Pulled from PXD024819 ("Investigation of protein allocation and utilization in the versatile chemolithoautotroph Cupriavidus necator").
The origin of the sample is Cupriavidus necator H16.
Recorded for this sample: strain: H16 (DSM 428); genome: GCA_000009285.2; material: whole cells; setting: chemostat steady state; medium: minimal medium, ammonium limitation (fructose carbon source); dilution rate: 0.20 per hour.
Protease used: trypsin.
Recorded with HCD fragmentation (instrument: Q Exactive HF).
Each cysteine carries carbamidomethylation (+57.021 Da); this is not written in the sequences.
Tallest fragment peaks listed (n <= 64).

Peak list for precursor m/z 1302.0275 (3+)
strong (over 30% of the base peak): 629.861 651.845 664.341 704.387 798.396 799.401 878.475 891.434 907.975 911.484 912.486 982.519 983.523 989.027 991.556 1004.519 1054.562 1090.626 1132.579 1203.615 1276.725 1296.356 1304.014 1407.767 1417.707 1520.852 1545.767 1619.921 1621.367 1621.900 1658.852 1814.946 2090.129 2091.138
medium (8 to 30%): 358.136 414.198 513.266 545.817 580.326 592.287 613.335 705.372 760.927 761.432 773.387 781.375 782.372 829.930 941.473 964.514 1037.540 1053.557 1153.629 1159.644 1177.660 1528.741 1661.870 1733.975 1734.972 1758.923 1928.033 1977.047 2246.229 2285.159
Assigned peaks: int. NNE (358.136), int. NEIG (414.198), b_10++ (545.817), b_11-H2O++ (580.326), y_4 (592.287), b_12-H2O++ (629.861), y_11++ (651.845), b_6 (664.341), b_13++ (704.387), y_5 (705.372), b_14++ (760.927), b_14++ 13C (761.432), y_13++ (773.387), y_14++ (829.930), b_8 (878.475), y_7 (891.434), y_16++ (907.975), y_17++ (964.514), b_18++ (989.027), b_9 (991.556), y_8 (1004.519), b_10 (1090.626), y_9 (1132.579), b_11-H2O (1159.644), b_11 (1177.660), y_10 (1203.615), b_12 (1276.725), precursor-NH3+++ (1296.356), b_13 (1407.767), y_12 (1417.707), b_14 (1520.852), y_13-NH3 (1528.741), y_13 (1545.767), b_15 (1619.921), y_14 (1658.852), b_16 (1733.975), b_16 13C (1734.972), y_16 (1814.946), y_17 (1928.033), b_18 (1977.047), b_19 (2090.129), b_19 13C (2091.138), b_21 (2246.229), y_20 (2285.159)
Best candidate: [-17.0265]-QALRPDTILVSVMLVNNEIGVIQDVAQIGEICREK, confident
Formula: C169H287N47O54S2
Monoisotopic mass: 3903.0598 Da
Error: +0.2 ppm
Source protein: Cysteine desulfurase IscS (iscS, Q0KCH2)
Location: 140-174
Observed mass: 3903.061 Da
Residues the ladder does not order: Q1-D6, T7-I8, N17-E18, G20-V21, G29-E30, C32-K35